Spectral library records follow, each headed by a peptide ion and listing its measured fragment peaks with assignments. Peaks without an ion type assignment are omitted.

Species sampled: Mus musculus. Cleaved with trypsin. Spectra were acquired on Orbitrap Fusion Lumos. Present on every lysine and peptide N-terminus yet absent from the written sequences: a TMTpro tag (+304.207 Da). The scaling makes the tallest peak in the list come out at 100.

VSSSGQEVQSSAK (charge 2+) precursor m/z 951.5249
305.214 49 intact tag;
376.287 63 a1+;
404.283 100 b1+;
451.319 81 y1+;
491.315 33 b2+;
522.357 41 y2+;
609.389 30 y3+;
647.367 16 b4-H2O+;
665.379 22 b4+;
696.422 53 y4+;
807.458 19 y5-NH3+;
824.479 33 y5+;
850.457 31 b6+;
923.541 26 y6+;
979.501 57 b7+;
1078.568 35 b8+;
1206.631 30 b9+
Assignment confidence: high, 99%

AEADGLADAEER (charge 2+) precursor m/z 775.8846
158.092 5 y1-NH3+;
175.118 32 y1+;
201.087 4 internal EA;
287.135 6 y2-NH3+;
304.161 40 y2+;
305.214 7 intact tag;
348.256 6 a1+;
376.251 14 b1+;
477.298 3 a2+;
504.240 89 y4+;
505.293 13 b2+;
576.330 7 b3+;
602.240 4 y5-NH3+;
619.266 6 y5+;
690.304 4 y6+;
691.357 22 b4+;
748.378 21 b5+;
803.388 3 y7+;
843.382 4 y8-NH3+;
860.407 100 y8+;
932.496 6 b7+;
975.434 7 y9+;
1046.470 16 y10+;
1047.516 16 b8+;
1118.563 4 b9+;
1175.512 7 y11+
Assignment confidence: high, 99%